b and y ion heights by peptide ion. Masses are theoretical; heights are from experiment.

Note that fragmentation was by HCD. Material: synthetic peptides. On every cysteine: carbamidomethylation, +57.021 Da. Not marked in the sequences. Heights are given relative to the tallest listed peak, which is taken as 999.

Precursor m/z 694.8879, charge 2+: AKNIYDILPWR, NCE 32
175.12	148	y1+
200.14	832	b2+
314.18	368	b3+
361.20	44	y2+
427.27	170	b4+
458.25	539	y3+
571.34	258	y4+
590.33	52	b5+
659.37	96	y10++
684.42	518	y5+
705.36	54	b6+
799.45	455	y6+
818.44	39	b7+
931.52	30	b8+
962.51	999	y7+
1075.59	393	y8+
1189.64	699	y9+

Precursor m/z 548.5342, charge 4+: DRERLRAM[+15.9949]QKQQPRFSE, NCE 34
148.06	788	y1+
235.09	144	y2+
276.16	123	b6+++
279.14	38	b4++
299.84	27	b7+++
318.16	75	y5++
434.23	291	b10+++
476.92	177	b11+++
507.92	43	y12+++
519.61	383	b12+++
522.77	62	b8++
557.28	45	b4+
574.30	109	y9++
586.80	58	b9++
635.31	999	y5+
650.85	58	b10++
670.36	73	b5+
763.37	298	y6+
891.43	141	y7+

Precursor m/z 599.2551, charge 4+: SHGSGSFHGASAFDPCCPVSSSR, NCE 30
175.12	31	y1+
225.10	212	b2+
282.12	14	b3+
316.67	142	y6++
349.18	36	y3+
369.15	10	b4+
396.69	48	y7++
436.22	220	y4+
463.20	59	b10++
481.54	14	b15+++
506.72	67	b11++
525.23	166	y9++
535.28	101	y5+
542.23	131	b12++
615.77	158	b13++
632.34	999	y6+
656.28	12	y11++
673.28	931	b14++
721.81	96	b15++
792.37	355	y7+
797.33	45	b8+
801.82	45	b16++
952.40	52	y8+
1049.45	12	y9+
1083.46	11	b12+
1230.53	14	b13+
1345.56	77	b14+

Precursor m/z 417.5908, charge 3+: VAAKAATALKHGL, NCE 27
132.10	43	y1+
171.11	305	b2+
189.12	90	y2+
227.64	4	y4++
242.15	24	b3+
256.66	5	b6++
284.18	77	y5++
307.19	22	b7++
319.70	73	y6++
326.18	303	y3+
342.71	8	b8++
370.23	62	y7++
405.75	15	y8++
441.26	105	y9++
454.28	170	y4+
505.31	233	y10++
512.32	46	b6+
531.82	111	b11++
540.83	686	y11++
560.34	51	b12++
567.36	254	y5+
576.35	999	y12++
613.37	48	b7+
638.40	128	y6+
684.40	46	b8+
739.45	88	y7+
797.49	10	b9+
810.48	95	y8+
881.52	148	y9+
925.58	8	b10+
1009.62	6	y10+

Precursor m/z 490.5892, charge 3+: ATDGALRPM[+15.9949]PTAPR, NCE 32
173.09	196	b2+
175.12	51	y1+
272.17	18	y2+
343.21	23	y3+
393.20	47	y7++
444.26	25	y4+
471.25	50	y8++
527.79	248	y9++
541.31	109	y5+
563.31	85	y10++
591.82	716	y11++
649.34	999	y12++
699.86	130	y13++
785.40	75	y7+
1026.50	20	b10+

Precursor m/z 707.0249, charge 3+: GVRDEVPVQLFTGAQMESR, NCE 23
175.12	45	y1+
262.15	121	y2+
377.20	185	b7++
391.19	64	y3+
426.73	140	b8++
440.20	110	y8++
490.76	663	b9++
513.74	138	y9++
522.23	179	y4+
547.30	999	b10++
557.27	17	b5+
570.28	82	y10++
620.84	362	b11++
634.31	76	y11++
650.29	211	y5+
656.34	436	b6+
671.36	559	b12++
699.87	79	b13++
721.33	213	y6+
732.37	110	y13++
735.39	112	b14++
778.35	863	y7+
799.42	63	b15++
852.46	278	b8+
864.94	65	b16++
879.40	787	y8+
929.46	50	b17++
980.52	320	b9+
1026.47	520	y9+
1093.60	232	b10+
1139.55	221	y10+
1240.67	60	b11+
1267.61	46	y11+